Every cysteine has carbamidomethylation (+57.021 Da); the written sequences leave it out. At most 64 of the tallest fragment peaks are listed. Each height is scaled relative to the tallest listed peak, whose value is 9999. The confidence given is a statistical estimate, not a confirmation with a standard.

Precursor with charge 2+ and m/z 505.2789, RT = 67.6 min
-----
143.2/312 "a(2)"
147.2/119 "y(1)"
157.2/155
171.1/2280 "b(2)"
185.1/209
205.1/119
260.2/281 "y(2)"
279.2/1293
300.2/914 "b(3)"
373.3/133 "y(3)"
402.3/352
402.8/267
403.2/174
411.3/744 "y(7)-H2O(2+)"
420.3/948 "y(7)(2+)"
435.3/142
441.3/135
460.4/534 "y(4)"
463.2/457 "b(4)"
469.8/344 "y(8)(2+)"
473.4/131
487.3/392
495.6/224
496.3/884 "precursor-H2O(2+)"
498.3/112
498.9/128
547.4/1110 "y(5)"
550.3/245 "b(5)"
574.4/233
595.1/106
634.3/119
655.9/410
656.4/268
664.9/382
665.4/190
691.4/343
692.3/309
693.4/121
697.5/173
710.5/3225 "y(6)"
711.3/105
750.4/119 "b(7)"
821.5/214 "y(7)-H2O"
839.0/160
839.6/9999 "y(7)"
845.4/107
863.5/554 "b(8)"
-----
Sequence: AVEYSSLLK (confidence 99%)
Calculated monoisotopic mass: 1008.5492 Da
Share of listed intensity explained: 77%
Protein: AP-1 complex subunit gamma (AB1Y20_000295, A0AB34K4Y2)
Organism: Prymnesium parvum
Observed mass: 1008.543 Da

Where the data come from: This sample is of Prymnesium parvum origin. Sample conditions: strain: 12B1; material: lyophilized cell pellet; extract: tryptic peptides (urea/SDS lysate). Digestion enzyme: trypsin. Which instrument and fragmentation? Orbitrap Fusion and CID. Low-resolution MS/MS; allow 0.5 m/z on fragment masses.